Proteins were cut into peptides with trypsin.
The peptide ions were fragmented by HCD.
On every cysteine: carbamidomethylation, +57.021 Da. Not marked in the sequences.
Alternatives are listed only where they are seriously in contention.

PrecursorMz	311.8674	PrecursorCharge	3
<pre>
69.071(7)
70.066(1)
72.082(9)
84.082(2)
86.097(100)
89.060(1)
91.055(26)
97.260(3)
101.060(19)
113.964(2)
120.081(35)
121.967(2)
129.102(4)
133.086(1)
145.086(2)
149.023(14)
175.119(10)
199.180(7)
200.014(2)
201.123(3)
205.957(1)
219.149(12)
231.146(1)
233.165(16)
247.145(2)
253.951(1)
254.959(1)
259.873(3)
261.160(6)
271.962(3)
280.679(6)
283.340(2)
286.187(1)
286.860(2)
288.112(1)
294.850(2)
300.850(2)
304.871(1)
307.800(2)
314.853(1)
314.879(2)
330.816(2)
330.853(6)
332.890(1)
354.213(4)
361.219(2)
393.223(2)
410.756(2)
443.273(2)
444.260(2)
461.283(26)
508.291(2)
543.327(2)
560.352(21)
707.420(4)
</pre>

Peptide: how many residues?
8 residues long.

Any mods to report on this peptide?
No modification to report.

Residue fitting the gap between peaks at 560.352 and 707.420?
The peaks are 147.068 apart, matching phenylalanine (F) with residue mass 147.068.

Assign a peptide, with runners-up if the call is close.
ILFVGTKR
Probability: 0.99
Next best: none

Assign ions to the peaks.
* 175.12 = y1
* 461.28 = y4
* 231.15 = y4++
* 560.35 = y5
* 280.68 = y5++
* 707.42 = y6
* 354.21 = y6++
* 410.76 = y7++
* 286.19 = y2-NH3
* 443.27 = y4-H2O
* 444.26 = y4-NH3
* 543.33 = y5-NH3
* 199.18 = a2
* 219.15 = int. FV-CO
* 233.17 = int. LF-CO
* 247.15 = int. FV
* 261.16 = int. LF
* 72.08 = Imm-V
* 84.08 = Imm-K-NH3
* 86.10 = Imm-L/I
* 120.08 = Imm-F